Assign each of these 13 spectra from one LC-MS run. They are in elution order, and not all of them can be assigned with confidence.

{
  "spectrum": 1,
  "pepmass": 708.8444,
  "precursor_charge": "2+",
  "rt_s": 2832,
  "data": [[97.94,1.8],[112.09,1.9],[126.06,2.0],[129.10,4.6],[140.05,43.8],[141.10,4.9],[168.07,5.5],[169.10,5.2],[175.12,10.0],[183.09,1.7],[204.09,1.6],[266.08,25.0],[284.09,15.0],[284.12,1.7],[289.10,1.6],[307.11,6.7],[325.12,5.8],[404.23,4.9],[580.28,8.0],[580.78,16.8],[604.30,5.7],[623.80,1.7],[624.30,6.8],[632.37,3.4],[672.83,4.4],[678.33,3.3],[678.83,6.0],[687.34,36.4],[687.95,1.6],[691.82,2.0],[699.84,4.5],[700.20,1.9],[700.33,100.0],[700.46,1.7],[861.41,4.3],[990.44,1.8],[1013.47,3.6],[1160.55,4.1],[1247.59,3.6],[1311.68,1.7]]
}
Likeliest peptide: [Carbamyl]-RVQEQEAETQR
Conf.: likely, 70%
Lower-ranked matches: none found
Identified fragments: 112.09 imm R-NH3 | 175.12 y1 | 404.23 y3 | 604.30 y5 | 699.84 p-H2O^2 | 700.33 p-NH3^2 | 861.41 y7 | 1013.47 b8

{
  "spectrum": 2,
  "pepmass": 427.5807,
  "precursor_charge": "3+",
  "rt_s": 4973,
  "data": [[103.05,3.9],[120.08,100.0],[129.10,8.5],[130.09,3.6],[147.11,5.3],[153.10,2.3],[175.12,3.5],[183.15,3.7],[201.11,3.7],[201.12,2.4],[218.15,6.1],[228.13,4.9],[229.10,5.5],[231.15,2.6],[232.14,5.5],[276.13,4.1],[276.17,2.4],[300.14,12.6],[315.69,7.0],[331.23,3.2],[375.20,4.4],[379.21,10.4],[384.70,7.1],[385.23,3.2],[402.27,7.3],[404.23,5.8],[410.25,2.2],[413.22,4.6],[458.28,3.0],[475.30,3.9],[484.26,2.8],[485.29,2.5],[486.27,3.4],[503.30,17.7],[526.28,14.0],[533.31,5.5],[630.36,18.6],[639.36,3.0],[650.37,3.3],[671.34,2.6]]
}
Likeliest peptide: KFQVFPMALAK as its M+1 isotope
Conf.: near certain, 99%
Lower-ranked matches: none found
Mods: none | Molecular formula: C62H98N14O13S
Identified fragments: 120.08 imm F | 129.10 y1-H2O | 130.09 y1-NH3 | 147.11 y1 | 201.11 internal PM-CO | 201.12 y2-NH3 | 218.15 y2 | 228.13 internal QV | 229.10 internal PM | 276.13 internal FQ | 276.17 b2 | 300.14 internal PMA | 315.69 y6^2 | 331.23 y3 | 375.20 internal FQV | 402.27 y4 | 404.23 b3 | 413.22 internal PMAL | 475.30 a4 | 484.26 internal PMALA | 485.29 b4-H2O | 486.27 b4-NH3 | 503.30 b4 | 533.31 y5 | 630.36 y6 | 650.37 b5

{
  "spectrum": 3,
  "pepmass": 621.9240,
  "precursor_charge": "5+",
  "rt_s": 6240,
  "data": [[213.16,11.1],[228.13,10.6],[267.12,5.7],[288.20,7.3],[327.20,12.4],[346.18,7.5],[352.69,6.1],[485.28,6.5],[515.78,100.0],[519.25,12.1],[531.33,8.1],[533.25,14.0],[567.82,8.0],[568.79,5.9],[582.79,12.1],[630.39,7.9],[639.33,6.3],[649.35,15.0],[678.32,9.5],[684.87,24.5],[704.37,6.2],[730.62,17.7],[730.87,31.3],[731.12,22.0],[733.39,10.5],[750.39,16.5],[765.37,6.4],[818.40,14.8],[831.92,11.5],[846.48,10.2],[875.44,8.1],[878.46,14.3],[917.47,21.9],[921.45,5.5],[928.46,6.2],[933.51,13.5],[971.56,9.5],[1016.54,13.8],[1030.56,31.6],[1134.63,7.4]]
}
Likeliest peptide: AIGNAGLRAC[Carbamidomethyl]QHVILAYLNFDKC[Carbamidomethyl]TELR as its M+2 isotope
Conf.: toss-up, 45%
Lower-ranked matches: AIGN[Deamidated]AGLRAC[Carbamidomethyl]QHVILAYLNFDKC[Carbamidomethyl]TELR as its M+1 isotope, long shot, 10%
Deamidation and a 13C precursor both add about 1 Da.
Identified fragments under the best match: 288.20 y2 | 678.32 y5 | 765.37 y12^2 | 878.46 y14^2 | 921.45 y7

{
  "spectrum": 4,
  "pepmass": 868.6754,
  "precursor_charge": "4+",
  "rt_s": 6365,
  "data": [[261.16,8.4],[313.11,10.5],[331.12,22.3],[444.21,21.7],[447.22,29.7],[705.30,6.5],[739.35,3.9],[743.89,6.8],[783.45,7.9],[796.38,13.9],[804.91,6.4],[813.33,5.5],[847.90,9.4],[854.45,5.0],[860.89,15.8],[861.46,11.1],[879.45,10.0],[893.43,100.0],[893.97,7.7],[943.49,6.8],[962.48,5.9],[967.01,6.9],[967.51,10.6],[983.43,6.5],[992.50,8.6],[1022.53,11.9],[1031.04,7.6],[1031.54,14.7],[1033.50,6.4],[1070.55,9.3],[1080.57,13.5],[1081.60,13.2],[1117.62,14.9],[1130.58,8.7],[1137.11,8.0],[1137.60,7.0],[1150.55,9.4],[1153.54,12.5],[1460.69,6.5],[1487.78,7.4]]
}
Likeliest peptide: Q[Deamidated]LSAIPHVDTITIDPHKSGFC[Carbamidomethyl]PYPGGAIC[Carbamidomethyl]YR
Conf.: long shot, 25%
Lower-ranked matches: QLSAIPHVDTITIDPHKSGFC[Carbamidomethyl]PYPGGAIC[Carbamidomethyl]YR as its M+1 isotope, long shot, 20%
Deamidation and a 13C precursor both add about 1 Da.
Identified fragments under the best match: 447.22 y8^2 | 739.35 y6 | 796.38 y7 | 893.43 y8 | 962.48 b9 | 1153.54 y10 | 1487.78 b14-H2O

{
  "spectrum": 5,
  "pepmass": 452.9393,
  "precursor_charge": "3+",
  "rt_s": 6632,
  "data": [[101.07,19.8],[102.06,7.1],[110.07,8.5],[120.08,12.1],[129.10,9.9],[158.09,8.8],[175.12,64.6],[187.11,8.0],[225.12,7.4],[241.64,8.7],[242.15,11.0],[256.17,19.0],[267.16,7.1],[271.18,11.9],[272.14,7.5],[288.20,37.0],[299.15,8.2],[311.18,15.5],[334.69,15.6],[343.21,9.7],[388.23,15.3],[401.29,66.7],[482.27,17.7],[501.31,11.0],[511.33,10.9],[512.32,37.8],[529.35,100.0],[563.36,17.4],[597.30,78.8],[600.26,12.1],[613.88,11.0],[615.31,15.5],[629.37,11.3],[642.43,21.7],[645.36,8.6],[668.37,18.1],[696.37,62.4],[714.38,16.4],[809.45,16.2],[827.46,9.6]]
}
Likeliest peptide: ETLRDVLQILR as its M+1 isotope
Conf.: near certain, 99%
Lower-ranked matches: none found
Mods: none | Molecular formula: C59H106N18O18
Identified fragments: 101.07 imm Q | 102.06 a1 | 158.09 y1-NH3 | 175.12 y1 | 241.64 b4-H2O^2 | 242.15 internal LQ | 271.18 y2-NH3 | 272.14 internal RD | 288.20 y2 | 299.15 b5-H2O^2 | 401.29 y3 | 482.27 b4-H2O | 511.33 y4-H2O | 512.32 y4-NH3 | 529.35 y4 | 563.36 y9^2 | 597.30 b5-H2O | 613.88 y10^2 | 615.31 b5 | 642.43 y5 | 696.37 b6-H2O | 714.38 b6 | 809.45 b7-H2O | 827.46 b7

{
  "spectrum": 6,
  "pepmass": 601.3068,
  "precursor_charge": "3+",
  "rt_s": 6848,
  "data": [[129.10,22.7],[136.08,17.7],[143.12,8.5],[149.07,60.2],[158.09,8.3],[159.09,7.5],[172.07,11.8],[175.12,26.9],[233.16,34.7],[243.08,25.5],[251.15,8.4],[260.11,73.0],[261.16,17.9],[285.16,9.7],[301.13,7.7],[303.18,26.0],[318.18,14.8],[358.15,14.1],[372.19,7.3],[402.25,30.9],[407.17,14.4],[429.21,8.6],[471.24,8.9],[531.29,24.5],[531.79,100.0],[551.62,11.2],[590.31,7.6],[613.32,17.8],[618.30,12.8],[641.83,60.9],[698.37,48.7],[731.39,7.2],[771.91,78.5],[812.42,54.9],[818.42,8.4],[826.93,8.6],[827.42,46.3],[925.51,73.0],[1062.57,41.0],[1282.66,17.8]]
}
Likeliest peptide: MQFLGYHLN[Ammonia-loss]IAEVGAR
Conf.: likely, 75%
Lower-ranked matches: none found
Identified fragments: 136.08 imm Y | 158.09 y1-NH3 | 175.12 y1 | 233.16 internal FL-CO | 243.08 b2-NH3 | 251.15 internal HL | 260.11 b2 | 261.16 internal FL | 301.13 internal YH | 303.18 y3 | 318.18 internal FLG | 358.15 internal GYH | 402.25 y4 | 407.17 b3 | 471.24 internal LGYH | 531.29 y5 | 531.79 y10^2 | 613.32 y11^2 | 641.83 y12^2 | 698.37 y13^2 | 771.91 y14^2 | 812.42 y8 | 826.93 y15-H2O^2 | 827.42 y15-NH3^2 | 925.51 y9 | 1062.57 y10 | 1282.66 y12

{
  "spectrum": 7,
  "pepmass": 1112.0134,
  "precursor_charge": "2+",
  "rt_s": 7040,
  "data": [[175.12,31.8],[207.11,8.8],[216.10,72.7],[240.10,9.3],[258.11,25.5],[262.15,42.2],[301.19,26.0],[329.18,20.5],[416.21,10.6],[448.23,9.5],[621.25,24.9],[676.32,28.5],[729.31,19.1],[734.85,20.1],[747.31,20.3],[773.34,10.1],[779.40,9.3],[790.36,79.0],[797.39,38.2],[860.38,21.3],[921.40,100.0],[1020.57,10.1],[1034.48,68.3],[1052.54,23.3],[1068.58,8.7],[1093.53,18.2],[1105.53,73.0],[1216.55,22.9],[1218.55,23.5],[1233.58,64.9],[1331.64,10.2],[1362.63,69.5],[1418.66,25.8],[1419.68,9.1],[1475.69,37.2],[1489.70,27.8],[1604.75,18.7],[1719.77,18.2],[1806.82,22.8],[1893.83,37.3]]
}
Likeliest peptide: SGAISSDELEQALMNNNWSR as its M+1 isotope
Conf.: near certain, 99%
Lower-ranked matches: none found
Mods: none | Molecular formula: C91H144N28O35S
Identified fragments: 175.12 y1 | 216.10 b3 | 240.10 internal EQ-H2O | 258.11 internal EQ | 262.15 y2 | 301.19 a4 | 329.18 b4 | 416.21 b5 | 448.23 y3 | 676.32 y5 | 729.31 b8-H2O | 747.31 b8 | 773.34 y6-NH3 | 790.36 y6 | 860.38 y14^2 | 921.40 y7 | 1034.48 y8 | 1105.53 y9 | 1216.55 y10-NH3 | 1233.58 y10 | 1362.63 y11 | 1475.69 y12 | 1604.75 y13 | 1719.77 y14 | 1806.82 y15 | 1893.83 y16

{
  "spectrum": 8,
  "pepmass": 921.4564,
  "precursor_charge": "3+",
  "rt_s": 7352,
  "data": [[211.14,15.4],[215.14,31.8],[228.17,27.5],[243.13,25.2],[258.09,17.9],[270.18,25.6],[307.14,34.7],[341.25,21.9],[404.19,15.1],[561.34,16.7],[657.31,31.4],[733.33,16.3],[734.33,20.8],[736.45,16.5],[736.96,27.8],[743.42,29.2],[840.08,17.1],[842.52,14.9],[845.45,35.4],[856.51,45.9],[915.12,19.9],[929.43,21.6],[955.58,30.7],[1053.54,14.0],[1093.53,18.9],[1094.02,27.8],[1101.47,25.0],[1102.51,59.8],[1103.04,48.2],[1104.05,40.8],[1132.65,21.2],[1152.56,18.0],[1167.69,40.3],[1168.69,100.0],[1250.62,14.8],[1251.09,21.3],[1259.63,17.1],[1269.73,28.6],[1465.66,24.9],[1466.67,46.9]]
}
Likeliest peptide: IENTVSYILGELDEREREEFYR as its M+2 isotope
Conf.: toss-up, 55%
Lower-ranked matches: none found
Identified fragments: 215.14 a2 | 243.13 b2 | 657.31 y9^2 | 840.08 y20^3 | 915.12 p-NH3^3 | 1093.53 y17-H2O^2 | 1094.02 y17-NH3^2 | 1250.62 y20-H2O^2 | 1251.09 y20-NH3^2 | 1259.63 y20^2

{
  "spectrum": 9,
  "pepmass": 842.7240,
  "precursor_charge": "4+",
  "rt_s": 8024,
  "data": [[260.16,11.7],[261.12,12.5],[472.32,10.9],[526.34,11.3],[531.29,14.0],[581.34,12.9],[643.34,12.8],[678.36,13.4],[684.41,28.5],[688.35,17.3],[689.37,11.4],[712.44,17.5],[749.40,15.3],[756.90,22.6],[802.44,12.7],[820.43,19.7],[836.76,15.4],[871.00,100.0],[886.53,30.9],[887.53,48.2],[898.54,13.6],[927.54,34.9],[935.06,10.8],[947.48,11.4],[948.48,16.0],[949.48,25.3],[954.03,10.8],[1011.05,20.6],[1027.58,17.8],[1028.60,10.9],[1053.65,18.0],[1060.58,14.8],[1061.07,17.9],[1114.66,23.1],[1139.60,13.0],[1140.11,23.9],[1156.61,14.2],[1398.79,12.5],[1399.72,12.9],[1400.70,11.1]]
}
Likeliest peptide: KGQVLSVSVEEENIIPYITNVLQKPDLALR as its M+2 isotope
Conf.: very likely, 90%
Lower-ranked matches: none found
Mods: none | Molecular formula: C151H253N39O47
Identified fragments: 261.12 internal PY | 472.32 y4 | 526.34 b5 | 643.34 b12^2 | 684.41 y6 | 712.44 b7 | 756.90 b14^2 | 871.00 y15^2 | 898.54 b9 | 927.54 y16^2 | 1027.58 b10 | 1053.65 y9 | 1139.60 b11-NH3 | 1156.61 b11 | 1399.72 b13

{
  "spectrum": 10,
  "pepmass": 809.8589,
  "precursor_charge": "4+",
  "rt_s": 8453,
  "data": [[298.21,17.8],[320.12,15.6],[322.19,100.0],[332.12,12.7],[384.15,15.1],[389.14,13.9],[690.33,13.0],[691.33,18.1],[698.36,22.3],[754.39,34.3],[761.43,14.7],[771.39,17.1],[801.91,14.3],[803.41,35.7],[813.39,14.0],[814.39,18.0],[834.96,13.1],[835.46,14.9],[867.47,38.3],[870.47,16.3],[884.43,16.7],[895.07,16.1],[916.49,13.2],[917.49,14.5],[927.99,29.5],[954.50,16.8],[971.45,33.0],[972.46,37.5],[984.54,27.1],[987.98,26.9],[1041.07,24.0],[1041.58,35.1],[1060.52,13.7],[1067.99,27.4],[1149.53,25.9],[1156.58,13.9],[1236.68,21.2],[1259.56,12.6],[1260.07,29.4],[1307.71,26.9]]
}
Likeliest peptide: GFDSFYGYYC[Carbamidomethyl]GAEDHFTHNVLGFLDFR as its M+2 isotope
Conf.: very likely, 90%
Lower-ranked matches: none found
Mods: carbamidomethylation on C10 | Molecular formula: C151H196N36O43S
Identified fragments: 320.12 b3 | 322.19 y2 | 384.15 internal YGY | 389.14 b4-H2O | 754.39 y6 | 801.91 y13^2 | 867.47 y7 | 987.98 y17^2 | 1067.99 y18^2 | 1149.53 y19^2 | 1259.56 y21^2 | 1260.07 y21^2 isotope

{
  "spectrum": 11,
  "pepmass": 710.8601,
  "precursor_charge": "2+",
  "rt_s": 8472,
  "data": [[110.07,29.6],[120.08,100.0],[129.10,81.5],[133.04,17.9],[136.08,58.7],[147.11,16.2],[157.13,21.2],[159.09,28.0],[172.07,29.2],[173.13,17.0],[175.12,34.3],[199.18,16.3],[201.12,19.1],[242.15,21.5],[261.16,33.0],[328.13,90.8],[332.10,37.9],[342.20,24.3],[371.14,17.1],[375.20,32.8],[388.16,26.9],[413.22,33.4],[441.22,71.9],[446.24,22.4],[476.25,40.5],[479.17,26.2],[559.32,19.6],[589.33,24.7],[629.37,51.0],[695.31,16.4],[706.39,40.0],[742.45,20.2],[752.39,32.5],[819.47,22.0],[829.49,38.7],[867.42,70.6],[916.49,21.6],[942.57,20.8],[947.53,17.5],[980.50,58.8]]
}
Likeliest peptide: C[Pyro-carbamidomethyl]LALLDYLTNNK
Conf.: likely, 70%
Lower-ranked matches: none found
Identified fragments: 129.10 y1-H2O | 136.08 imm Y | 147.11 y1 | 261.16 y2 | 328.13 b3 | 342.20 internal LLD | 375.20 y3 | 413.22 a4 | 441.22 b4 | 476.25 y4 | 589.33 y5 | 752.39 y6 | 867.42 y7 | 980.50 y8

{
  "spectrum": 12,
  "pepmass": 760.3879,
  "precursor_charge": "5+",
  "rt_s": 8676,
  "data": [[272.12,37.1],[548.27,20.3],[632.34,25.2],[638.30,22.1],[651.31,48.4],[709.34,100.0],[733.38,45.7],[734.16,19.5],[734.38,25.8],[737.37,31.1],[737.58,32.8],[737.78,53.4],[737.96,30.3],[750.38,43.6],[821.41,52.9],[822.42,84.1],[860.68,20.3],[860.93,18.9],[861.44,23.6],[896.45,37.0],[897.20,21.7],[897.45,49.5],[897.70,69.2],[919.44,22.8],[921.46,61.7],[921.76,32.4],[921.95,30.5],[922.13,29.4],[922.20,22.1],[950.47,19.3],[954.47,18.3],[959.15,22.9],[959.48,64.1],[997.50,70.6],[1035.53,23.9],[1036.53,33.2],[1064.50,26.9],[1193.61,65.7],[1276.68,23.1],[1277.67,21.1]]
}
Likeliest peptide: LPFTSNPNKFEGLAAHDAMVELHGALNVIAC[Carbamidomethyl]SLMK as its M+2 isotope
Conf.: toss-up, 55%
Lower-ranked matches: none found
Identified fragments: 638.30 y5 | 709.34 y6 | 737.37 y34^5 | 737.58 y34^5 isotope | 737.78 y34^5 2nd isotope | 750.38 b14-NH3^2 | 822.42 y7 | 959.15 b27^3 | 1035.53 y9 | 1036.53 y19^2 | 1276.68 y12

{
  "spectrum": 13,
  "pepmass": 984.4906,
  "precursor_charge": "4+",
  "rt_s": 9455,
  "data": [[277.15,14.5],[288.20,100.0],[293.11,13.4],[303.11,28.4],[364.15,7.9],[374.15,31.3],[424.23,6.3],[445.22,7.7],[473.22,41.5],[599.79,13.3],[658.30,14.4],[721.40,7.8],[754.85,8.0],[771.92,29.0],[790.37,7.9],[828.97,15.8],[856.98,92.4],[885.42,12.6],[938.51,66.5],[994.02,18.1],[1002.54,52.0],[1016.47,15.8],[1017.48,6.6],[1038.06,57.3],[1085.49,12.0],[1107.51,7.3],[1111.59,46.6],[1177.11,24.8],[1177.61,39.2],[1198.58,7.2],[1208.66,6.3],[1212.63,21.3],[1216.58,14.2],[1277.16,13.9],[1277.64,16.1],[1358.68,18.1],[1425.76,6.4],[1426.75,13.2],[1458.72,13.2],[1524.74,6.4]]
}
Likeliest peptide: AC[Carbamidomethyl]AAVGQGGLMSLYEAMFAQYGLTC[Carbamidomethyl]GQILLTRPDLR as its M+3 isotope
Conf.: near certain, 99%
Lower-ranked matches: none found
Mods: carbamidomethylation on C2 and carbamidomethylation on C25 | Molecular formula: C171H275N47O51S4
Identified fragments: 277.15 internal LY | 288.20 y2 | 293.11 internal YE | 303.11 b3 | 364.15 internal YEA | 374.15 b4 | 445.22 a5 | 473.22 b5 | 658.30 b7 | 721.40 y12^2 | 771.92 y13^2 | 856.98 y15^2 | 885.42 b10 | 938.51 y16^2 | 994.02 y17-NH3^2 | 1002.54 y17^2 | 1016.47 b11 | 1038.06 y18^2 | 1085.49 b12-H2O | 1111.59 y19^2 | 1177.11 y20^2 | 1177.61 y20^2 isotope | 1198.58 b13-H2O | 1212.63 y21^2 | 1216.58 b13 | 1277.16 y22^2 | 1358.68 y23^2 | 1458.72 y25^2

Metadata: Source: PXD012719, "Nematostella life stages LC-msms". organism=Nematostella vectensis. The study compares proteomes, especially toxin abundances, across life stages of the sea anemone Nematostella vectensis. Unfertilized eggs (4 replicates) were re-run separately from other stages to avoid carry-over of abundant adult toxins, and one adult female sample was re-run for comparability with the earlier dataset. enzyme=trypsin. Tandem mass spectra were obtained on Q Exactive by means of HCD fragmentation.